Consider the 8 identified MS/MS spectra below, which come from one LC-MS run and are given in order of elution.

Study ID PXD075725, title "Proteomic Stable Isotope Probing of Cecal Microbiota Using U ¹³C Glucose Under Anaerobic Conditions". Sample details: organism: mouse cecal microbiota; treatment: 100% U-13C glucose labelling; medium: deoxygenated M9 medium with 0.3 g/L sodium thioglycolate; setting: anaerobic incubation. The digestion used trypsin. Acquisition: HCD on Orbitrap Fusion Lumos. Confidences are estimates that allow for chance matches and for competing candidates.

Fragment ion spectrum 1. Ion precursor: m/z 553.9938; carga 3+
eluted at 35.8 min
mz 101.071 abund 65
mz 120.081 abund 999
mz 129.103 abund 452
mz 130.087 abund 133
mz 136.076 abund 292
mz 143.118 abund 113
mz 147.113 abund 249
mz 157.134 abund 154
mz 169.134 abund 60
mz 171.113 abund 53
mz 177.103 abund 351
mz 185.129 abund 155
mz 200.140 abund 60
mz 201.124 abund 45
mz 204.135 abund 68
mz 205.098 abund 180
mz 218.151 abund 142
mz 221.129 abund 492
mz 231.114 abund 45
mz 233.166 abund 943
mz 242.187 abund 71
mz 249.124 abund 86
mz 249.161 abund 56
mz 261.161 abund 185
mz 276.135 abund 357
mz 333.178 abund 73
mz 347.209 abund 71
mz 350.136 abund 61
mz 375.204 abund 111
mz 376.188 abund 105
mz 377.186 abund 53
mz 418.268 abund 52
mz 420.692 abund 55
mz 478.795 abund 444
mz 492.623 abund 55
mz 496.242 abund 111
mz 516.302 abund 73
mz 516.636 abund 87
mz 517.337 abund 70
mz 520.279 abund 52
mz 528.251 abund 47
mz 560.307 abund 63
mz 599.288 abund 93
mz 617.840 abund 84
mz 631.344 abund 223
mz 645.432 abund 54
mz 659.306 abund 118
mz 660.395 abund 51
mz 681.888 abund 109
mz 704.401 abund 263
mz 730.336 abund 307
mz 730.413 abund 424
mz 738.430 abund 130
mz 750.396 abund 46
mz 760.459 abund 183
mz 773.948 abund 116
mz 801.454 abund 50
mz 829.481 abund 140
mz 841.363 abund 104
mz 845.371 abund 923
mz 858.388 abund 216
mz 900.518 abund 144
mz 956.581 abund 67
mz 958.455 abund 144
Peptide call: IALKYDPVDKVSAIK (fairly high, 95%)
PTMs: none
Precursor error: -0.7 ppm
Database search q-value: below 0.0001
Residues whose order the peaks leave open: Y5-D6, S12-I14
Fragment ions:
mz,ion
147.113,y1
418.268,y4
517.337,y5
645.432,y6
760.459,y7
956.581,y9
478.795,y9 2+
617.840,y11 2+
681.888,y12 2+
738.430,y13 2+
492.623,y13 3+
773.948,y14 2+
516.302,y14 3+
185.129,b2
704.401,b6
801.454,b7
900.518,b8
129.103,y1-H2O
130.087,y1-NH3
242.187,y2-H2O
201.124,y4-NH3 2+
157.134,a2
520.279,LKYD internal
136.076,immonium Y
516.636,y14 3+ 13C
Likely also present: GFAVVADQIGK [z=2] - y2 204.135, b2 205.098, b3 276.135, b4 375.204, y5 560.307, y6 631.344, y7 730.413, y8 829.481

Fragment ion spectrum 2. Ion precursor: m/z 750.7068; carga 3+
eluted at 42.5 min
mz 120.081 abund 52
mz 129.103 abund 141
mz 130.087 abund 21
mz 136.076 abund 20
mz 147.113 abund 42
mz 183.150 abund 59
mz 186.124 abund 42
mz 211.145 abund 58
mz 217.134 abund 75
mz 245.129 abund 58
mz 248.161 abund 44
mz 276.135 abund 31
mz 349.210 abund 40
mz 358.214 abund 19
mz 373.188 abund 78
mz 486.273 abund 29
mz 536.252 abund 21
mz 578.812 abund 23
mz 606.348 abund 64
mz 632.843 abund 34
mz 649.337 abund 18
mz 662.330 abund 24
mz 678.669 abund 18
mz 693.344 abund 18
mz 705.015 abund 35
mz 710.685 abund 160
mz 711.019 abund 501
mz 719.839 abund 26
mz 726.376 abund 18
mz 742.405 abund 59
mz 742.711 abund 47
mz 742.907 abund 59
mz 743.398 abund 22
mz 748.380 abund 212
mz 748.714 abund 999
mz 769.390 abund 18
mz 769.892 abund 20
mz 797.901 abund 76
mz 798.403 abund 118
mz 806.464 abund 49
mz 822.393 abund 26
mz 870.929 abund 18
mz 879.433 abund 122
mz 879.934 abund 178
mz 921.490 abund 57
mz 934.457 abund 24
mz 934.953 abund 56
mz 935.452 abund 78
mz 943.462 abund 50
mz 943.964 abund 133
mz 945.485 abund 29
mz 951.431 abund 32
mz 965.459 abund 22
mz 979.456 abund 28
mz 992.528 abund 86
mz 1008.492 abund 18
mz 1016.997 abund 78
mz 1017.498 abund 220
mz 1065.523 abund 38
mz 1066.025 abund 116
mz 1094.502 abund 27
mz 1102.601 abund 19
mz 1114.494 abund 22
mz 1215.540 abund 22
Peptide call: ARLDEIC(cam)GKIEASEAPESFK (fairly high, 90%)
PTMs: carbamidomethylation on C7
Precursor error: -0.5 ppm
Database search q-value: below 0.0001
Residues whose order the peaks leave open: A1-I10, A12-P16, S18-F19
Fragment ions:
mz,ion
147.113,y1
965.459,y9
1094.502,y10
578.812,b10 2+
870.929,b16 2+
935.452,b17 2+
129.103,y1-H2O
130.087,y1-NH3
120.081,immonium F

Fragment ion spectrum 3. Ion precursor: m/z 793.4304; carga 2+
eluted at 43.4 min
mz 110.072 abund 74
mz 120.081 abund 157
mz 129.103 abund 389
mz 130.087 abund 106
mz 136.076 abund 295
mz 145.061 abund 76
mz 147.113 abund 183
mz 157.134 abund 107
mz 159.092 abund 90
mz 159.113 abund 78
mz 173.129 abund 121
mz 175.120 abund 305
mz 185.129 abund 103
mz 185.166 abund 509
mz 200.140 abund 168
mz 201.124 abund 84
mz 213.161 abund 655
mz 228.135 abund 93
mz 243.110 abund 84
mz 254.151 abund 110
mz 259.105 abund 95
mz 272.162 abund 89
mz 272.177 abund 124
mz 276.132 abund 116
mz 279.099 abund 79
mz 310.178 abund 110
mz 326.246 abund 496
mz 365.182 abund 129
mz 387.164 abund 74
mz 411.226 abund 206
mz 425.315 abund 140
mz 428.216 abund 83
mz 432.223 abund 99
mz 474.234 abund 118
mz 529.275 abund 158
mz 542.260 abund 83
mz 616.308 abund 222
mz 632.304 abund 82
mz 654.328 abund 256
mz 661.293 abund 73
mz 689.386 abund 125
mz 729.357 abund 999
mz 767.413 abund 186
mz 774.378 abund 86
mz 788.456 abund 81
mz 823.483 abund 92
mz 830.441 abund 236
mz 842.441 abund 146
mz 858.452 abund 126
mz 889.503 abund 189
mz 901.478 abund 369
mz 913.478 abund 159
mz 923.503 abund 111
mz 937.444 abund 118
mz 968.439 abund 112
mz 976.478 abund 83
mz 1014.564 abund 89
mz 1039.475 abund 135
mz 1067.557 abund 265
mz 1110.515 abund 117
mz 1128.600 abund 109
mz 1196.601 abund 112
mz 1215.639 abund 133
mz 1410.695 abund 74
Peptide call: LASVSNLATLSPEQR (high, 99%)
PTMs: none
Precursor error: -0.6 ppm
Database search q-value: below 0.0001
Residues whose order the peaks leave open: L1-A2, T9-L10, E13-Q14
Fragment ions:
mz,ion
175.120,y1
432.223,y3
529.275,y4
616.308,y5
830.441,y7
901.478,y8
1014.564,y9
1128.600,y10
1215.639,y11
185.129,b2
272.162,b3
254.151,b3-H2O
157.134,a2
Likely also present: SGNQEGSGVLGWTYK [z=2] - b2 145.061, y1 147.113, b3 259.105, y2 310.178, b4 387.164, y3 411.226, y5 654.328, y6 767.413, y8 923.503, y10 1067.557, y11 1196.601

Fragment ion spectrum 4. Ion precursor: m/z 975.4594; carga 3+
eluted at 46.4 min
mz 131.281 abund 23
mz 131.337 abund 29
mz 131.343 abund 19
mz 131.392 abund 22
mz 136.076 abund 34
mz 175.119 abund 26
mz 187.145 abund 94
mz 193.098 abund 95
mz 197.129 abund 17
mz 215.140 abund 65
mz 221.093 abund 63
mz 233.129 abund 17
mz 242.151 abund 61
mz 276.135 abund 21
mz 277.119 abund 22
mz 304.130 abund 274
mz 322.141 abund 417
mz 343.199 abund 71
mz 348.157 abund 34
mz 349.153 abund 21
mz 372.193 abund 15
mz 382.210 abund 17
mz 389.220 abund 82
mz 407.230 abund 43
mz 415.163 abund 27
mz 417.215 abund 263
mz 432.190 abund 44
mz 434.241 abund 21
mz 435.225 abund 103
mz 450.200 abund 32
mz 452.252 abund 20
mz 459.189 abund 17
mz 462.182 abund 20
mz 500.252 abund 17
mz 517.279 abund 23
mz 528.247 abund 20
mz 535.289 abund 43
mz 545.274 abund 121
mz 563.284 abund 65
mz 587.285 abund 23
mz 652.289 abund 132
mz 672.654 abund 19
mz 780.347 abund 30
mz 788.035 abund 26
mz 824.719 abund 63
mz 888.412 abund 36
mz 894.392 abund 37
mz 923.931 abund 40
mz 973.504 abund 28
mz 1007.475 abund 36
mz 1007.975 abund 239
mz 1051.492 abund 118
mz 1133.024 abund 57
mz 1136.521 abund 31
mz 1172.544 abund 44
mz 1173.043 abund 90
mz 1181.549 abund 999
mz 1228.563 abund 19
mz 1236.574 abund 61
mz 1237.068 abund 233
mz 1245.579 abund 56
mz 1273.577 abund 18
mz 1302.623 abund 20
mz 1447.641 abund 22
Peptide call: GYTIQPYSPAAGTGLSSHELNQPGC(cam)YR (high, 99%)
PTMs: carbamidomethylation on C25
Precursor error: +0.2 ppm
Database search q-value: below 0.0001
Residues whose order the peaks leave open: G1-Y2, P9-A10, G12-L15, E19-L20, P23-Y26
Fragment ions:
mz,ion
175.119,y1
652.289,y5
780.347,y6
894.392,y7
1136.521,y9
1273.577,y10
1447.641,y12
888.412,y16 2+
923.931,y17 2+
1007.975,y19 2+
1051.492,y20 2+
1133.024,y21 2+
1181.549,y22 2+
1245.579,y23 2+
221.093,b2
322.141,b3
435.225,b4
563.284,b5
1172.544,y22-H2O 2+
1173.043,y22-NH3 2+
1236.574,y23-H2O 2+
1237.068,y23-NH3 2+
304.130,b3-H2O
417.215,b4-H2O
545.274,b5-H2O
193.098,a2
407.230,a4
535.289,a5
187.145,TI-CO internal
197.129,TI-H2O internal
215.140,TI internal
242.151,IQ internal
343.199,TIQ internal
348.157,PYS internal
587.285,PYSPAA internal
136.076,immonium Y

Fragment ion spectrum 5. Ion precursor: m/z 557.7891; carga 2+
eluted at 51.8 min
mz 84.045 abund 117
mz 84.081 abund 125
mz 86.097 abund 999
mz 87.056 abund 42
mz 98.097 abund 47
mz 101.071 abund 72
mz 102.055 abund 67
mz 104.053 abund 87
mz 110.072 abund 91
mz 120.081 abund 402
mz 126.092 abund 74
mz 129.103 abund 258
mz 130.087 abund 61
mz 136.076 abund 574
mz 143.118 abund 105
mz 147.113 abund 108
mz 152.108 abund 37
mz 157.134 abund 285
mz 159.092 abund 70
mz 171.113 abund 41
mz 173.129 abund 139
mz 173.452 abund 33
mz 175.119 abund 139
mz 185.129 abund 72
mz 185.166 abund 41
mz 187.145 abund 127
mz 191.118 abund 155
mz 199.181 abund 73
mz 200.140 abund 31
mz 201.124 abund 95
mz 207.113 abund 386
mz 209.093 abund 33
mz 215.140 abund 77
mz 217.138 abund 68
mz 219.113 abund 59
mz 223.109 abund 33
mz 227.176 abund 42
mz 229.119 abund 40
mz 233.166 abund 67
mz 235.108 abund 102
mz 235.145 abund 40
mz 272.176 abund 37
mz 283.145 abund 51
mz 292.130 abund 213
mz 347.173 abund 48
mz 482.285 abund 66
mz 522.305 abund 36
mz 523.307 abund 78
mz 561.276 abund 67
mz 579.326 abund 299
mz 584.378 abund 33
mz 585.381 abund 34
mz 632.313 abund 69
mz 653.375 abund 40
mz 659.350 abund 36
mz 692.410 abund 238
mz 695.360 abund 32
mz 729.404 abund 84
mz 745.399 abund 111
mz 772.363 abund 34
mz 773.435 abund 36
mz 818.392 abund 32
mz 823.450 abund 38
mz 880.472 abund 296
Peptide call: AYGMLGALYR (high, 99%)
PTMs: none
Precursor error: -0.4 ppm
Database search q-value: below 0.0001
Residues whose order the peaks leave open: A1-Y2, A7-Y9
Fragment ions:
mz,ion
175.119,y1
522.305,y4
579.326,y5
692.410,y6
823.450,y7
880.472,y8
235.108,b2
292.130,b3
207.113,a2
143.118,LG-CO internal
157.134,AL-CO internal
171.113,LG internal
185.129,AL internal
86.097,immonium L/I
104.053,immonium M
136.076,immonium Y

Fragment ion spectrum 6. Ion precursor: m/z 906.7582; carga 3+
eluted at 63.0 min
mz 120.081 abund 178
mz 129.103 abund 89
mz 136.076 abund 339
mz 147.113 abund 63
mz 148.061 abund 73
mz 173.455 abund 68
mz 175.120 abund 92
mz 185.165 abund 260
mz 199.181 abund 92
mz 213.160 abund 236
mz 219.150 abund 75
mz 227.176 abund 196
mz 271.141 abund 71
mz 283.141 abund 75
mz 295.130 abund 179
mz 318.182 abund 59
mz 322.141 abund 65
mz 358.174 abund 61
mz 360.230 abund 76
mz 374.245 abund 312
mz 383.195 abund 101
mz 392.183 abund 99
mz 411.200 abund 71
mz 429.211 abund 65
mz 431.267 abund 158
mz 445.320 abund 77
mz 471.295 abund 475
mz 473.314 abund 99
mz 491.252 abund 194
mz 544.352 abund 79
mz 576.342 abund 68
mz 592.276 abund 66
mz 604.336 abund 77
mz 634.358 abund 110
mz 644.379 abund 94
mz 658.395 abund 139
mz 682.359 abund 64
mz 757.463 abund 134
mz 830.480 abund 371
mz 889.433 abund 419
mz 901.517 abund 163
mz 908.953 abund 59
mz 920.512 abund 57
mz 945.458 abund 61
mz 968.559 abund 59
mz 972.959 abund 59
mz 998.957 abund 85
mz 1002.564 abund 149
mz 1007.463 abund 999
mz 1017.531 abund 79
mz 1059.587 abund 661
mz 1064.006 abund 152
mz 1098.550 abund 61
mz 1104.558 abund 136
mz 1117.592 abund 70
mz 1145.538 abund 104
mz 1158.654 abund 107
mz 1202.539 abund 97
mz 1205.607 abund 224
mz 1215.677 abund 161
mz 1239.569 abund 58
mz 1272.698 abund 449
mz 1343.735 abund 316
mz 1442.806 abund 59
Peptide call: AAQSAYLPGIDFSGTYMYNQHEVR (fairly high, 90%)
PTMs: none
Precursor error: -0.6 ppm
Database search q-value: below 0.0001
Residues whose order the peaks leave open: A1-Q3, P8-T15, Y16-M17, Y18-V23
Fragment ions:
mz,ion
175.120,y1
945.458,y7
1239.569,y9
1007.463,y17 2+
1064.006,y18 2+
1145.538,y19 2+
271.141,b3
358.174,b4
429.211,b5
592.276,b6
998.957,y17-NH3 2+
411.200,b5-H2O
322.141,SAY internal
383.195,PGID internal
120.081,immonium F
136.076,immonium Y

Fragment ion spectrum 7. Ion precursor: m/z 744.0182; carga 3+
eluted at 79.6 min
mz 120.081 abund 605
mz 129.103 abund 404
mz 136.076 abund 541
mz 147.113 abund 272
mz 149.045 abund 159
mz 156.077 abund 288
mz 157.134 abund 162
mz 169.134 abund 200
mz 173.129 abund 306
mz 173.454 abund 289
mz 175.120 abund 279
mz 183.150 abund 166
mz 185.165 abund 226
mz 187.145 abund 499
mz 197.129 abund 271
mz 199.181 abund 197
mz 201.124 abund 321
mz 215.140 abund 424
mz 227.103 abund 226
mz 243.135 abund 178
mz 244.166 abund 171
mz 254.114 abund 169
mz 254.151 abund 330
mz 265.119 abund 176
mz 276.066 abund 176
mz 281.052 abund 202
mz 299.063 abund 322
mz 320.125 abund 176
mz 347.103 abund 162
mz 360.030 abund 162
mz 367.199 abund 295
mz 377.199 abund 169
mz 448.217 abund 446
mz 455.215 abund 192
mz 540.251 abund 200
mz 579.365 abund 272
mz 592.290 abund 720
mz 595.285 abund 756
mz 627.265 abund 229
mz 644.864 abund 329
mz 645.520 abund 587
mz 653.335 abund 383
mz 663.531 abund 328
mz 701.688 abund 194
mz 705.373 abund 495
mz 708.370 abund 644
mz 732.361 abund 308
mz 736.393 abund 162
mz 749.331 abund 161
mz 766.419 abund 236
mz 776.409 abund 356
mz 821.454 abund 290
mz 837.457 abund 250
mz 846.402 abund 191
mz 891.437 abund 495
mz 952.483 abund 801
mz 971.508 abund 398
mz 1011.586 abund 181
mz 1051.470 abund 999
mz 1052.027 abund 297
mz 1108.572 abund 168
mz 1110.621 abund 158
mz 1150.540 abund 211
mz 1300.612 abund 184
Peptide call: ASIYNSMPEEGVDALIDFMK (fairly high, 90%)
PTMs: none
Precursor error: -0.3 ppm
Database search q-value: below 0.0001
Residues whose order the peaks leave open: A1-M7, P8-E10, G11-V12, D17-M19
Fragment ions:
mz,ion
147.113,y1
540.251,y4
653.335,y5
766.419,y6
837.457,y7
952.483,y8
1108.572,y10
732.361,y13 2+
129.103,y1-H2O
254.151,b3-H2O
749.331,b7-H2O
244.166,a3
627.265,PEEGVD internal
120.081,immonium F
136.076,immonium Y

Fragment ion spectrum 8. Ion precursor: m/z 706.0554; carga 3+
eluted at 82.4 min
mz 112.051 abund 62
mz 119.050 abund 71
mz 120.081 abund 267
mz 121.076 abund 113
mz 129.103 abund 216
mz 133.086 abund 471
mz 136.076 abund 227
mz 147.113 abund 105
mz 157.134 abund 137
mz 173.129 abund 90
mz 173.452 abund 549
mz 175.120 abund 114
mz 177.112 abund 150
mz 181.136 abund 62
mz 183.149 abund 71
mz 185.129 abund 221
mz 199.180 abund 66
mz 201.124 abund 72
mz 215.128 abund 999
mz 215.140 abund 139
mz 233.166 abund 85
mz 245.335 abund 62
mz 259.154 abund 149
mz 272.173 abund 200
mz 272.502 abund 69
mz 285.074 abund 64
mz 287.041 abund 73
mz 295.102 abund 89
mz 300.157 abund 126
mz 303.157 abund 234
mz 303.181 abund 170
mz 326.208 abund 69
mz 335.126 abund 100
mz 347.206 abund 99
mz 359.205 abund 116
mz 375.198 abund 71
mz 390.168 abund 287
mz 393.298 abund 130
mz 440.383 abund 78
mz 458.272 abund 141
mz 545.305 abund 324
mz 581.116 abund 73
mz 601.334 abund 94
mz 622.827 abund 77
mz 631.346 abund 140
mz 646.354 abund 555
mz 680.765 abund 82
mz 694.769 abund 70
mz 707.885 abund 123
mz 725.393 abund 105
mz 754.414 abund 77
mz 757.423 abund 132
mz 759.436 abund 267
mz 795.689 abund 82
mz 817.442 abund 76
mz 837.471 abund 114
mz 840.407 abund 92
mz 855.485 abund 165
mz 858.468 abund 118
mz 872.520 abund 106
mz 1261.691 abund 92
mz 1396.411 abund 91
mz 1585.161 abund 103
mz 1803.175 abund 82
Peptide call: LADLLDTIPYEILTSVSPR (high, 99%)
PTMs: none
Precursor error: -0.9 ppm
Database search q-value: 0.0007
Residues whose order the peaks leave open: L1-A2, L4-I8, P9-E11
Fragment ions:
mz,ion
175.120,y1
272.173,y2
359.205,y3
458.272,y4
545.305,y5
646.354,y6
759.436,y7
872.520,y8
1261.691,y11
631.346,y11 2+
185.129,b2
300.157,b3
855.485,b8
622.827,y11-NH3 2+
837.471,b8-H2O
157.134,a2
390.168,PYE internal
136.076,immonium Y